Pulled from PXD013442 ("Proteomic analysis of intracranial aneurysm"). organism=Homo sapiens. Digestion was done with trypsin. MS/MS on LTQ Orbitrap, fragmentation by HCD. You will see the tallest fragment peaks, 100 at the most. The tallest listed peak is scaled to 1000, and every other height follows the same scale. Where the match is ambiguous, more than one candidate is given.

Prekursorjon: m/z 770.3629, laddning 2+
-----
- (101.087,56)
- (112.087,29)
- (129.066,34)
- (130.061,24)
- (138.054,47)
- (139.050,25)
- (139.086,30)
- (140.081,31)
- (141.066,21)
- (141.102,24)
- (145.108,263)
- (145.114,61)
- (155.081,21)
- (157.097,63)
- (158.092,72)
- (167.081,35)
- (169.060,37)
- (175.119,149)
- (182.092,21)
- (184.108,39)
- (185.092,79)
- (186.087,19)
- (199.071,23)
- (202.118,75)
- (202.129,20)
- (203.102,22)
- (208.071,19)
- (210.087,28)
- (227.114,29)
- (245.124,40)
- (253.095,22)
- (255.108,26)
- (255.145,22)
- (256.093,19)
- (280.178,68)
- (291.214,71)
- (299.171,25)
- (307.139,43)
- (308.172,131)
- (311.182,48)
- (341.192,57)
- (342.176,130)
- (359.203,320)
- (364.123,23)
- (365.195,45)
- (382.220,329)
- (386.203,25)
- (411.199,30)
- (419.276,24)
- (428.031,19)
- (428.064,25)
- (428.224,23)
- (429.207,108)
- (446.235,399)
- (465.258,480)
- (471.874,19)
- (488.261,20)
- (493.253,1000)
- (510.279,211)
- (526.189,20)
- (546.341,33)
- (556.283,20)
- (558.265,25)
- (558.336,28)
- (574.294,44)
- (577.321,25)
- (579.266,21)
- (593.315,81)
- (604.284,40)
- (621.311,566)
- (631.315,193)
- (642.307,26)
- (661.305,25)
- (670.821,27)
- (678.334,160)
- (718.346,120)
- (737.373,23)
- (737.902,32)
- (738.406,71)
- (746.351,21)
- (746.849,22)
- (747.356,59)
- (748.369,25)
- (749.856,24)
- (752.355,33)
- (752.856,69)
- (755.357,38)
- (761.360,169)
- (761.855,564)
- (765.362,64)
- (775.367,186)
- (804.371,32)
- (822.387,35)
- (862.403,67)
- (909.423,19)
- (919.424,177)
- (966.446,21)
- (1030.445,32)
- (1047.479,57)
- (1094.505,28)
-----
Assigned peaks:
mz,ion
175.119,y1 +R
359.203,y3 +PS
446.235,y4 +S
574.294,y5 +Q
631.315,y6 +G
718.346,y7 +S
775.367,y8 +G
862.403,y9 +S
919.424,y10 +G
1047.479,y11 +Q
308.172,b1 +[+144.1021]-Y
365.195,b2 +G
493.253,b3 +Q
621.311,b4 +Q
678.334,b5 +G
765.362,b6 +S
822.387,b7 +G
909.423,b8 +S
966.446,b9 +G
1094.505,b10 +Q
158.092,y1-NH3
245.124,y2-NH3
341.192,y3-H2O
342.176,y3-NH3
428.224,y4-H2O
429.207,y4-NH3
556.283,y5-H2O
1030.445,y11-NH3
579.266,y12-H2O++
604.284,b4-NH3
661.305,b5-NH3
747.356,b6-H2O
804.371,b7-H2O
280.178,a1
465.258,a3
593.315,a4
737.373,a6
761.360,prec-H2O++
761.855,prec-NH3++
157.097,int(SP-CO)
167.081,int(SP-H2O)
185.092,int(SP)
186.087,int(GQ)
112.087,Imm-R-NH3
145.108,cleaved tag
Best hit: [+144.1021]-YGQQGSGSGQSPSR
Chance of being right: 0.99
Mass error: -5.4 ppm
Explained intensity: 74%
Backbone bonds with an ion: 12 of 13
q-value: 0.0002
Source protein: Hornerin (HRNR, Q86YZ3)
Organism: Homo sapiens
Measured neutral mass: 1538.711 Da